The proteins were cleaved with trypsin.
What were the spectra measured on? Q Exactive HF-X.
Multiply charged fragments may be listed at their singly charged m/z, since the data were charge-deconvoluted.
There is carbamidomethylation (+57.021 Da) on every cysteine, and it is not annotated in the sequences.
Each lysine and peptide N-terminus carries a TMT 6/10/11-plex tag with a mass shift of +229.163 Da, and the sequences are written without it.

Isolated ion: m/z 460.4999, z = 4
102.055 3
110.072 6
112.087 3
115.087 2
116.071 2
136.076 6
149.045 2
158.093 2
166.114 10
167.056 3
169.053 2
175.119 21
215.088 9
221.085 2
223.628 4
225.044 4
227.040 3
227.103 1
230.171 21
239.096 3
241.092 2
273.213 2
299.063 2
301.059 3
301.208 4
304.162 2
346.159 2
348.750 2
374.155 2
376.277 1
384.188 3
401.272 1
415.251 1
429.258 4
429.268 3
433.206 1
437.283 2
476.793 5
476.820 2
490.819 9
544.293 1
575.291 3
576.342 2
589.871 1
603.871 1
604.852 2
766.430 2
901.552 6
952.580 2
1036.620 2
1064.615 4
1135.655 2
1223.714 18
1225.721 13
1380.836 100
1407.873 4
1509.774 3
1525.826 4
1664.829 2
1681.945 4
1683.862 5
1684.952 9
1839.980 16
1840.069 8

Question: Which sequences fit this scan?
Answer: NAEKYAEEDRR, 0.98

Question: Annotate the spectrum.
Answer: {"immonium E": 102.055, "immonium R-NH3": 112.087, "immonium Y": 136.076, "y1-NH3+": 158.093, "y2++": 166.114, "y1+": 175.119, "y3++": 223.628, "whole tag": 230.171, "b2+": 415.251, "b3+": 544.293, "y4+": 575.291, "b4+": 901.552, "a5+": 1036.620, "b5+": 1064.615, "b6+": 1135.655}

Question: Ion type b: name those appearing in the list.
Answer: b2, b3, b4, b5 and b6.